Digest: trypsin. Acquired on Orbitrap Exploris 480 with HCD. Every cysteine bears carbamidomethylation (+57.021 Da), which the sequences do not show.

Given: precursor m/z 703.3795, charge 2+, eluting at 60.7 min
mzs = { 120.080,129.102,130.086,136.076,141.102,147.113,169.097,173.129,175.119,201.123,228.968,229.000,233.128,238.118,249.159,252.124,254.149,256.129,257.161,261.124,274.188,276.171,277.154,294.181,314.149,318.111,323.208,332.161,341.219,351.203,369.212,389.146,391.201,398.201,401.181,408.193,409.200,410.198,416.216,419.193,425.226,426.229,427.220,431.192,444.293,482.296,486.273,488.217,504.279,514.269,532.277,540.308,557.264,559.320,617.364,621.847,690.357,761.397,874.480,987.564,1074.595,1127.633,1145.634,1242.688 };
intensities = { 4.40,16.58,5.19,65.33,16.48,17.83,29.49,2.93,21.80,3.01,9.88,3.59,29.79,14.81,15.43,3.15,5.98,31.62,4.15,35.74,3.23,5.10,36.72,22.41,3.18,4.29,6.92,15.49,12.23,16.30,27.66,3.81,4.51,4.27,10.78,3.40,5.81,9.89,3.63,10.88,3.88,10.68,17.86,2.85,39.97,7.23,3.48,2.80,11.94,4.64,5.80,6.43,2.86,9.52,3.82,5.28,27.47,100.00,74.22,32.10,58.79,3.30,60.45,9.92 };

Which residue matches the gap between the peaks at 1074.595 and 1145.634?
The separation is 71.039, consistent with alanine (A) at residue mass 71.037.

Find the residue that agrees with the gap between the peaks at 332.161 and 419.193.
Delta = 87.032; match: serine (S) (residue mass 87.032).

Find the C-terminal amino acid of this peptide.
The residue is arginine (R).

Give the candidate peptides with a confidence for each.
YPASLIAMDAVVR - 99%

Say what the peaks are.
[(761.397, "y7"), (874.480, "y8"), (136.076, "imm Y"), (1145.634, "y11"), (1074.595, "y10"), (444.293, "y4"), (261.124, "b2"), (987.564, "y9"), (256.129, "PAS internal"), (233.128, "a2"), (169.097, "PA internal"), (369.212, "PASL internal"), (690.357, "y6"), (175.119, "y1"), (141.102, "PA-CO internal"), (332.161, "b3"), (238.118, "PAS-H2O internal"), (504.279, "a5"), (419.193, "b4"), (401.181, "b4-H2O"), (1242.688, "y12"), (559.320, "y5"), (482.296, "PASLI internal"), (532.277, "b5"), (621.847, "y12++"), (514.269, "b5-H2O"), (318.111, "AMD internal"), (257.161, "y2-NH3"), (389.146, "AMDA internal"), (1127.633, "y11-H2O"), (274.188, "y2"), (314.149, "b3-H2O"), (201.123, "SL internal"), (173.129, "SL-CO internal")]

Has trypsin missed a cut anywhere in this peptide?
None present.

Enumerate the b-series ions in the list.
b2, b3, b4 and b5.

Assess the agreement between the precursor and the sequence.
Calculated m/z: 703.3790; error: +0.7 ppm.